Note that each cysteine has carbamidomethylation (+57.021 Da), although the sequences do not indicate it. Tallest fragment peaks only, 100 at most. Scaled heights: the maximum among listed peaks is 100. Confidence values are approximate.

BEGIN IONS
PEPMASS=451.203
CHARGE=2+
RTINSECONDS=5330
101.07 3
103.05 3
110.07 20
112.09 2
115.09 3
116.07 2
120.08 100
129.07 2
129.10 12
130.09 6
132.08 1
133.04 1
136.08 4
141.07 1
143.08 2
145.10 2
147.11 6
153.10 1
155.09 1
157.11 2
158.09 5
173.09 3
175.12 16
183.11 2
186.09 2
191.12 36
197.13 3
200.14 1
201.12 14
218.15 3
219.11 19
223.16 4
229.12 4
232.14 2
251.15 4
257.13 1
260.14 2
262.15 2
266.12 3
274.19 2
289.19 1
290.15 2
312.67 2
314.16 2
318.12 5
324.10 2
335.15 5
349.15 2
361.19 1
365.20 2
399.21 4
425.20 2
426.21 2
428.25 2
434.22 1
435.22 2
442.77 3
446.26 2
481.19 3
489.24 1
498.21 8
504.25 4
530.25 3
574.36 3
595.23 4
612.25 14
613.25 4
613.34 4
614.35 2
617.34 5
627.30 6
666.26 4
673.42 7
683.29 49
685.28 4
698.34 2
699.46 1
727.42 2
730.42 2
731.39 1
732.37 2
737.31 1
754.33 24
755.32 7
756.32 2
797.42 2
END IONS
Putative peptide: FAANYCR (confidence 0.99)
Explained intensity: 60%
Cleavages seen: 6 of 6
Protein match: Pyruvate dehydrogenase E1 component subunit alpha, testis-specific form, mitochondrial (PDHA2, P29803)
Stretches of unproven order: none
Fragment matches:
112.09,imm(R-NH3)
115.09,int(AA-CO)
120.08,imm(F)
133.04,imm(C(cam))
136.08,imm(Y)
143.08,int(AA)
157.11,y1-H2O
158.09,y1-NH3
175.12,y1
186.09,int(AN)
191.12,a2
219.11,b2
257.13,int(AAN)
318.12,y2-NH3
324.10,int(YC)
335.15,y2
481.19,y3-NH3
498.21,y3
595.23,y4-NH3
612.25,y4
666.26,y5-NH3
683.29,y5
754.33,y6

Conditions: Sample origin: Homo sapiens. Recorded for this sample: material: ejaculated spermatozoa. Proteolytic enzyme: trypsin. Fragmented using HCD.